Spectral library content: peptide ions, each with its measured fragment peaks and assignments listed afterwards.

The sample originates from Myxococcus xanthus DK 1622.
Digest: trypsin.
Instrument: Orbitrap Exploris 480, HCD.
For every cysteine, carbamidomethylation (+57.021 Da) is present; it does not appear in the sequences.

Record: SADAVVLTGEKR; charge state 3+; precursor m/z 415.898
  703.410  100 (y6)
  367.185  85
  590.326  80 (y5)
  802.479  75 (y7)
  359.188  68
  286.140  50 (int. DAV)
  636.311  37
  620.315  33
  401.743  32 (y7++)
  544.310  29 (y10++)
  489.281  27 (y4)
  329.193  23
  274.103  22 (b3)
  717.365  22
  303.214  22 (y2)
  733.364  19
  451.278  19 (y8++)
  718.327  18
  385.208  18 (int. DAVV)
  352.209  18 (y6++)
  588.347  17
  457.253  16
  486.795  14 (y9++)
  450.246  14
  533.256  13
  616.405  12
  603.289  10
  258.107  10 (int. ADA)
  901.551  8 (y8)
  613.310  8
  579.826  8 (y11++)
  374.215  7
  632.327  7
  295.667  7 (y5++)
  428.262  7
  261.125  6
  357.170  6
  379.209  6
  270.181  6 (int. AVV)
  702.364  6
  705.404  6
  392.737  6 (y7-H2O++)
  266.125  6
  345.142  6 (b4)
  389.180  6
  804.472  5
  541.337  5
  685.391  5
  501.305  5
  687.402  5
  258.143  5 (int. EK)
  586.365  5
  407.209  4
  474.250  4
  418.226  4
  573.297  4 (y5-NH3)
  458.250  4
  393.232  4 (y7-NH3++)
  686.379  4 (y6-NH3)
  713.408  4
  444.202  4
  785.448  3 (y7-NH3)
  288.201  3
  343.203  3 (y6-H2O++)
Assignment confidence: confident, 99%

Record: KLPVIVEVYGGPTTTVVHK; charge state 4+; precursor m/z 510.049
  580.309  100 (y11++)
  551.391  95 (b5)
  632.359  70
  498.777  70 (y10++)
  996.548  66 (y10)
  441.755  58 (y8++)
  310.213  54 (int. LPV)
  731.430  54
  779.500  54 (b7)
  438.308  45 (b4)
  284.171  43 (y2)
  470.266  43 (y9++)
  570.361  40
  650.464  38 (b6)
  882.506  35 (y8)
  669.429  33
  684.403  32 (y6)
  797.489  30
  552.382  27
  583.359  25 (y5)
  418.237  24
  523.398  23 (a5)
  939.522  23 (y9)
  383.241  23 (y3)
  1159.611  22 (y11)
  842.460  22
  895.482  20
  878.571  20 (b8)
  409.279  19 (int. PVIV)
  534.365  19 (b5-NH3)
  538.322  18 (int. PVIVE)
  629.845  18 (y12++)
  685.389  18
  576.305  16
  859.490  16
  483.328  16
  489.771  16 (y10-H2O++)
  785.453  16 (y7)
  633.348  15
  587.277  15
  266.160  14 (y2-H2O)
  482.313  13 (y4)
  421.247  13
  480.764  12
  387.208  12 (y11+++)
  894.487  12
  503.270  12
  359.696  12
  263.138  11 (int. VY)
  278.114  11 (int. YGG)
  694.376  11
  763.407  10
  806.447  10
  390.254  10 (b7++)
  448.245  10
  793.428  9
  835.466  9
  751.509  9 (a7)
  575.340  9
  648.383  9
  685.867  8
  393.286  8
  260.197  8
  432.753  8 (y8-H2O++)
Assignment confidence: confident, 99%